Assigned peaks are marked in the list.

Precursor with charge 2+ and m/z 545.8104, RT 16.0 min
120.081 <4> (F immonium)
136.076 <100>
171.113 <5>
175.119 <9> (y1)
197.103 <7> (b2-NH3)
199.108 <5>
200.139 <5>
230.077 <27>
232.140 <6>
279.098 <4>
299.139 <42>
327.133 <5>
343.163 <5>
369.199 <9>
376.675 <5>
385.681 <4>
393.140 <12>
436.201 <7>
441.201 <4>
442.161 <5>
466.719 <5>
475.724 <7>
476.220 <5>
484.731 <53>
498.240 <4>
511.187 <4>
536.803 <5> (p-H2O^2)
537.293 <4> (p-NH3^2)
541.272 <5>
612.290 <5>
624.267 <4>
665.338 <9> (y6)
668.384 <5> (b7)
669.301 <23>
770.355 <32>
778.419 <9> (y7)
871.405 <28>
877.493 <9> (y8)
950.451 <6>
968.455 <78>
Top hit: GRVLGANFTR (good)
Modified residues: none
Calculated mass: 1089.6043 Da
Bond coverage: 5 of 9
Precursor neutral mass: 1089.606 Da
Likely interfering peptide: YYDNLPTTGNEHGR, 3+, precursor 546.25. Ions: 232.140 y2, 327.133 b2, 369.199 y3, 442.161 b3, 498.240 y4, 770.355 y7, 871.405 y8, 968.455 y9

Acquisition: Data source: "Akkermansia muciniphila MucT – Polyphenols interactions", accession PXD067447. Species of origin: Akkermansia muciniphila ATCC BAA-835. Recorded for this sample: strain: MucT (ATCC BAA-835); material: cells; medium: basal medium; treatment: vehicle control; time: 12 h. The peptides result from digestion with trypsin. Instrument = Orbitrap Exploris 480; fragmentation = HCD.